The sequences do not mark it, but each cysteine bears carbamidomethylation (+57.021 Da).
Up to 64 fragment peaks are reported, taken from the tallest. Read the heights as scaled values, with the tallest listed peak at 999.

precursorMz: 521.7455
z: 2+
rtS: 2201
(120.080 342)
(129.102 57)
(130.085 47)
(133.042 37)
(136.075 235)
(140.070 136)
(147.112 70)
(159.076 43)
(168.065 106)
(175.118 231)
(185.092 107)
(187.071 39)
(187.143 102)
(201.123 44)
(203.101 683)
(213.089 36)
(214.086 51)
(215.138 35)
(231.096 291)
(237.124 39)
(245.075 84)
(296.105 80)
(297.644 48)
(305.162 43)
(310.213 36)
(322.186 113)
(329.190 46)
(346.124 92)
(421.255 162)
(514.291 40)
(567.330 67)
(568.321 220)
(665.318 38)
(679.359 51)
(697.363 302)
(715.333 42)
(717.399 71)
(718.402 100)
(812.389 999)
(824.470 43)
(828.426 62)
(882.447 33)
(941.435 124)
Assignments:
imm F	120.080
y1	175.118
a2	203.101
b2-H2O	213.089
b2	231.096
ED internal	245.075
y2-NH3	305.162
y2	322.186
b3	346.124
y3	421.255
y4	568.321
y5-H2O	679.359
y5	697.363
y6	812.389
y7	941.435
What it could be:
1. TEDEFVFR - 99%
Formula: C47H67N11O16
Error: -0.3 ppm
Share of listed intensity explained: 67%
From protein: Lipoprotein (C01G6.3, Q17572)
Precursor neutral mass: 1041.476 Da

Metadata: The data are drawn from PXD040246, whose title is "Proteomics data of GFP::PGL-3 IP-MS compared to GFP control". Species of origin: Caenorhabditis elegans. The peptides come from proteins digested with trypsin. Acquisition details: instrument Orbitrap Exploris 480, fragmentation HCD.